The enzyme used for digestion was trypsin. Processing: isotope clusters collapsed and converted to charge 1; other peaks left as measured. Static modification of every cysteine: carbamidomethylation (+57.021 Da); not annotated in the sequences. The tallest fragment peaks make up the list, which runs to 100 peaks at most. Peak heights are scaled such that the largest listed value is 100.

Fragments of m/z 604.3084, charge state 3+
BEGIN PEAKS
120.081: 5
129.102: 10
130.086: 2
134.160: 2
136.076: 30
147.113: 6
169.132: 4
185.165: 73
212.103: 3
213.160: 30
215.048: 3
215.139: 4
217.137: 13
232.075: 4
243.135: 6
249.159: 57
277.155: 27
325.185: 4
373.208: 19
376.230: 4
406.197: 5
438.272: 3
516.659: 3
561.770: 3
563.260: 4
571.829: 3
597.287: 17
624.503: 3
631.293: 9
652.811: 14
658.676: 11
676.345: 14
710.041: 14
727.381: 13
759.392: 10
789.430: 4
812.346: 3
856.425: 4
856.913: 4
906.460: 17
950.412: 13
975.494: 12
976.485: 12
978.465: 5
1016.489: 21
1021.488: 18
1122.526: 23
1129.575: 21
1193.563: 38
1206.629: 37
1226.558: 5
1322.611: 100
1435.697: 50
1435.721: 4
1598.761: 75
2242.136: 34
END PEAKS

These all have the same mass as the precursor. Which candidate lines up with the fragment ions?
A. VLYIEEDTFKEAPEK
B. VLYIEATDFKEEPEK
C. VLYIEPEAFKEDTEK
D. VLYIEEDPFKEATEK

B fits best. Number of matched b and y ions: 10 for A, 15 for B, 9 for C and 9 for D.

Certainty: 99%
Fragment annotation: 147.113 (y_1), 373.208 (y_3), 631.293 (y_5), 759.392 (y_6), 906.460 (y_7), 1021.488 (y_8), 1122.526 (y_9), 561.770 (y_9²⁺), 1193.563 (y_10), 597.287 (y_10²⁺), 1322.611 (y_11), 1435.697 (y_12), 1598.761 (y_13), 856.425 (y_14²⁺), 213.160 (b_2), 129.102 (y_1-H2O), 130.086 (y_1-NH3), 652.811 (y_11-H2O²⁺), 185.165 (a_2), 215.139 (internal IE-CO), 243.135 (internal IE), 249.159 (internal LY-CO), 277.155 (internal LY), 406.197 (internal YIE), 120.081 (imm. F), 136.076 (imm. Y)